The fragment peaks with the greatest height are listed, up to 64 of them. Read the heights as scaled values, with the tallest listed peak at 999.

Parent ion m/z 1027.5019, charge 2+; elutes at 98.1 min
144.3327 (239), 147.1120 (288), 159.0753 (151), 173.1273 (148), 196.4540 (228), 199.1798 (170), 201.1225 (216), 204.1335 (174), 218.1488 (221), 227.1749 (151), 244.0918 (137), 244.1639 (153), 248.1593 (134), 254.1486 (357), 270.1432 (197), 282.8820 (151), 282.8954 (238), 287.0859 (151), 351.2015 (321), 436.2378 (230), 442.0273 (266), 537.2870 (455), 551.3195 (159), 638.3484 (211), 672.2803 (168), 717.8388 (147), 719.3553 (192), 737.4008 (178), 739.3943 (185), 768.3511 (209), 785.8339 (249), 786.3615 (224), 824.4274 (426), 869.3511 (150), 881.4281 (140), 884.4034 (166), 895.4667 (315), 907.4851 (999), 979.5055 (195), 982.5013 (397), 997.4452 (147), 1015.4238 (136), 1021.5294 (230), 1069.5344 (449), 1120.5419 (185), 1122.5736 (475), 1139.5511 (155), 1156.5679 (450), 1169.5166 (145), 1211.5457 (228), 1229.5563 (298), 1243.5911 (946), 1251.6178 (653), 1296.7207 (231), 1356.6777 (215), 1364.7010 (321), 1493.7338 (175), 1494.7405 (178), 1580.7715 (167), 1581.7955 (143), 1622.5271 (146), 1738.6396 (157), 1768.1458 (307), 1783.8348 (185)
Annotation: y1 (147.1120), b2 (159.0753), y2 (204.1335), a3 (244.1639), b3-H2O (254.1486), internal PAT (270.1432), y3 (351.2015), y5 (551.3195), y6 (638.3484), b7-H2O (672.2803), y7 (739.3943), y9 (907.4851), y10 (1021.5294), y11 (1122.5736), y12 (1251.6178), y13 (1364.7010), y14 (1493.7338), y14 isotope (1494.7405), y15 (1580.7715)
Matches: {"GTLSDSEIETNPATSTVFGK": "secure, 99%"}
Modifications: none | Elemental formula: C87H140N22O35 | Calculated monoisotopic mass: 2052.9851 Da | Error: +2.0 ppm | Intensity explained: 34% | Bonds covered: 14 of 19 | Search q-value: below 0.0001 | Protein match: MAP kinase-activating death domain protein (MADD, A0A671Y361) | Residues: 1272-1291 | Taxon: Sparus aurata | Observed mass: 2052.989 Da

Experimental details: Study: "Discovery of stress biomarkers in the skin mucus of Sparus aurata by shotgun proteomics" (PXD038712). The sample originates from Sparus aurata. Conditions of this sample: material: skin mucus; treatment: repeated net-handling. The protein sample was treated with trypsin for digestion. Acquisition instrument: Q Exactive.